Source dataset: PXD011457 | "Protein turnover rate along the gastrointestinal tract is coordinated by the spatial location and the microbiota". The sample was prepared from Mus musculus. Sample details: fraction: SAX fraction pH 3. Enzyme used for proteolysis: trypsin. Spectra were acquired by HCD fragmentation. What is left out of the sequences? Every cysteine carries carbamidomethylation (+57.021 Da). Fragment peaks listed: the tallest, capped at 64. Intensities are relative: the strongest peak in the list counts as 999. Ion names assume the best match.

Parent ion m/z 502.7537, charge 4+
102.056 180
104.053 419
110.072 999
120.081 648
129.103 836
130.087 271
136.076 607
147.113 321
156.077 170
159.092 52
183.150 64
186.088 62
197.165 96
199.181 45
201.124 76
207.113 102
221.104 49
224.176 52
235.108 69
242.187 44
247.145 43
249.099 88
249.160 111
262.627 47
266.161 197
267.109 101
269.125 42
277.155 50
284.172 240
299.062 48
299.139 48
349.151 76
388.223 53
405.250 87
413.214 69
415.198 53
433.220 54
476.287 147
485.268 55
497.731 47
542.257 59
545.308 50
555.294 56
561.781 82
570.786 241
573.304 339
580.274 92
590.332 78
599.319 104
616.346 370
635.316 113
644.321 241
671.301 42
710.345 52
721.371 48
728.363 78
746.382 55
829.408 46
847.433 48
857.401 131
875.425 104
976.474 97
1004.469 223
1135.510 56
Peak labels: 147.113 [y1 +K], 284.172 [y2 +H], 413.214 [y3 +E], 207.113 [y3 2+], 542.257 [y4 +E], 671.301 [y5 +E], 570.786 [y9 2+], 644.321 [y10 2+ +F], 242.187 [b2 +KL], 405.250 [b3 +Y], 476.287 [b4 +A], 590.332 [b5 +N], 721.371 [b6 +M], 129.103 [y1-H2O], 130.087 [y1-NH3], 266.161 [y2-H2O], 262.627 [y4-H2O 2+], 561.781 [y9-H2O 2+], 635.316 [y10-H2O 2+], 224.176 [b2-H2O], 388.223 [b3-NH3], 573.304 [b5-NH3], 186.088 [int AN], 235.108 [int YA], 249.099 [int EH-H2O], 249.160 [int LY-CO], 267.109 [int EH], 277.155 [int LY], 349.151 [int YAN], 433.220 [int FER], 102.056 [imm(E)], 104.053 [imm(M)], 110.072 [imm(H)], 120.081 [imm(F)], 136.076 [imm(Y)]
Top candidate: KLYANMFERLAEEEHK
Certainty: very strong
Molecular formula: C89H138N24O27S
Monoisotopic mass: 2006.9884 Da
Source protein: Peptidyl-prolyl cis-trans isomerase FKBP4 (Fkbp4, P30416)
Location: 409-424
Species: Mus musculus
Observed mass: 2006.986 Da